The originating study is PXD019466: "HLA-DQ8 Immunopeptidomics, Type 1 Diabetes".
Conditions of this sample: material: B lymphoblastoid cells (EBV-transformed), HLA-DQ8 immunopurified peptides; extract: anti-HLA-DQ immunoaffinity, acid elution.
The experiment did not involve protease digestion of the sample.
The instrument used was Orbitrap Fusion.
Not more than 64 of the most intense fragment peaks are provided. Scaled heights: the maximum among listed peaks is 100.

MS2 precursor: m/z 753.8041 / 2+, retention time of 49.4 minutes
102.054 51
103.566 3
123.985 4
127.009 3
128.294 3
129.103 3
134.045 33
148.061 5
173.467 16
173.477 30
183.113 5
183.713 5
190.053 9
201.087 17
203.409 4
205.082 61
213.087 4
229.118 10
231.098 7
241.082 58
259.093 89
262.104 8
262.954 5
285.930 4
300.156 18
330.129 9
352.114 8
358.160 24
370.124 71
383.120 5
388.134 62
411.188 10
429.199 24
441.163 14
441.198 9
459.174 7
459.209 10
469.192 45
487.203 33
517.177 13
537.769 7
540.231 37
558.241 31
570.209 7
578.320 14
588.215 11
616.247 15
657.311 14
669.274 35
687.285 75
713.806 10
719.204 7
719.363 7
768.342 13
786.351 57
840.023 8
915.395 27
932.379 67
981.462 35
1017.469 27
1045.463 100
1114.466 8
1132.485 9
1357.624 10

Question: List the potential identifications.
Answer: EEEVAEVEEEEAD, 0.99

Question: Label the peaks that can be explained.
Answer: a1 at 102.054 | y1 at 134.045 | internal AE at 201.087 | y2 at 205.082 | internal EV at 229.118 | a2 at 231.098 | b2-H2O at 241.082 | b2 at 259.093 | internal EVA at 300.156 | internal EEA at 330.129 | internal EEV at 358.160 | b3-H2O at 370.124 | b3 at 388.134 | internal EEVA at 429.199 | internal EEEA at 459.174 | a4 at 459.209 | b4-H2O at 469.192 | b4 at 487.203 | internal EEEE at 517.177 | b5-H2O at 540.231 | b5 at 558.241 | b6-H2O at 669.274 | b6 at 687.285 | b7-H2O at 768.342 | b7 at 786.351 | b8 at 915.395

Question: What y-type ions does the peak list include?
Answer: y1 and y2.

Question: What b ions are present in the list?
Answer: b2, b3, b4, b5, b6, b7 and b8.

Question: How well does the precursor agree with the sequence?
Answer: Compared with the calculated m/z (753.8019), the error amounts to +2.9 ppm.

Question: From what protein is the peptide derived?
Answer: Amyloid-beta precursor protein (APP, P05067), residues 231 to 243.